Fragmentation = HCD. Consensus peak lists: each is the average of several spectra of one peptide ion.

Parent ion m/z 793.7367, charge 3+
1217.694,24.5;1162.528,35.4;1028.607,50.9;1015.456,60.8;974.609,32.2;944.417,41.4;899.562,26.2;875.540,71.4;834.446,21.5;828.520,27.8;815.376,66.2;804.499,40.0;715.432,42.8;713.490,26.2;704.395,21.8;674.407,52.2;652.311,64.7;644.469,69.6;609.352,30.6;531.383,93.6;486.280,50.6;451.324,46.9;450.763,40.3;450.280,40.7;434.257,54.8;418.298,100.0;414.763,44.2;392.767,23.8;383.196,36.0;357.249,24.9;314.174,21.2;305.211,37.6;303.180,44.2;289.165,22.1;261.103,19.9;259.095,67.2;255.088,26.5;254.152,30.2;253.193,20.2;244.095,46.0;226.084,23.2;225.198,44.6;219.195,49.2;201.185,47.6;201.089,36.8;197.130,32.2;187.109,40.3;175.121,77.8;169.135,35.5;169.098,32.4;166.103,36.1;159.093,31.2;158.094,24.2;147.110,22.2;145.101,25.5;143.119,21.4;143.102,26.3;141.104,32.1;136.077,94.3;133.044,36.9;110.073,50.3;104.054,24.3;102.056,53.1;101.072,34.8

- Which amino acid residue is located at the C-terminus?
  Arginine, symbol R.

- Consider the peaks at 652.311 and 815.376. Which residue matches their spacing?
  Peak-to-peak difference 163.065; matches tyrosine (Y), residue mass 163.063.

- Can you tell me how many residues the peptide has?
  Residues: 18.

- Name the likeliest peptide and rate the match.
  [iTRAQ8plex]-LLLC[Carbamidomethyl]AVNEFAEYGYEGAR - 0.99

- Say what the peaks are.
  imm E (102.06) | imm C(cam) (133.04) | imm Y (136.08) | y1-NH3 (158.09) | y1 (175.12) | y3 (303.18) | tag ion (305.21) | b1 (418.30) | b2 (531.38) | b3 (644.47) | y6 (652.31) | b4 (804.50) | y7 (815.38) | b5 (875.54) | y8 (944.42) | b6 (974.61) | y9 (1015.46) | y10 (1162.53) | b8 (1217.69)

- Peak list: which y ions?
  y1, y3, y6, y7, y8, y9 and y10.

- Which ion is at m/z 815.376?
  The peak at m/z 815.376 is assigned to y7, which represents the last 7 residues (YGYEGAR), charge 1+.

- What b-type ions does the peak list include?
  b1, b2, b3, b4, b5, b6 and b8.